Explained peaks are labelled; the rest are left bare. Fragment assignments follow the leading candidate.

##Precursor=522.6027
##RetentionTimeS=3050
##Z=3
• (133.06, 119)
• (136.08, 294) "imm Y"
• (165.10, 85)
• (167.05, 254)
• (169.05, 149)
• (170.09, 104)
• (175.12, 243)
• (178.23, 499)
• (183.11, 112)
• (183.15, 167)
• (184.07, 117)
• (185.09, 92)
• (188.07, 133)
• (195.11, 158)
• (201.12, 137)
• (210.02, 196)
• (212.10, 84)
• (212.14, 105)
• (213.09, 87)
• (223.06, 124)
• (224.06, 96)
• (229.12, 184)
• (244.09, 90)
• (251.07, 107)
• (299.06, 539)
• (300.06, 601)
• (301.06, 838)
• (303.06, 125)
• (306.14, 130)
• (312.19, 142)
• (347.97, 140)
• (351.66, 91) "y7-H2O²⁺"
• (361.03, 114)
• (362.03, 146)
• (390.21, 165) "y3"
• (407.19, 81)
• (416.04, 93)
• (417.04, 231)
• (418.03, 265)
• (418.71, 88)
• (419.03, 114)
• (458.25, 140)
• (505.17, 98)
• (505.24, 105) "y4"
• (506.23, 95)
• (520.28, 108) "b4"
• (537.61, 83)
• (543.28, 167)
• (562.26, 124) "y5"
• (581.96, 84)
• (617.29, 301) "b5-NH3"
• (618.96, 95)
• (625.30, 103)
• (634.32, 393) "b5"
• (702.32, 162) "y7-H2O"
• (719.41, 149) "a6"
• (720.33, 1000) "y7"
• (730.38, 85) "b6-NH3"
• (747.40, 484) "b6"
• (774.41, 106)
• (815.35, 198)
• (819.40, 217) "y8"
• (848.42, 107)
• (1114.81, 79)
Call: KYDINLVGTGN[Deamidated]GWK
Confidence: 0.99
Mods: deamidation on N11
Chemical formula: C71H108N18O22
Monoisotopic mass: 1564.7886 Da
Matched intensity: 30%
Bond coverage: 7 of 13
Measured neutral mass: 1564.786 Da
Residues whose order the peaks leave open: K1-I4, G8-T9, G12-K14

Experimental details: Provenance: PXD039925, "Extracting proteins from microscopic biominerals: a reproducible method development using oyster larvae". Species of origin: Magallana hongkongensis. Recorded for this sample: material: larval shell; time: larva. The enzyme used for digestion was trypsin. Note that the data were acquired on Orbitrap Fusion Lumos with HCD fragmentation.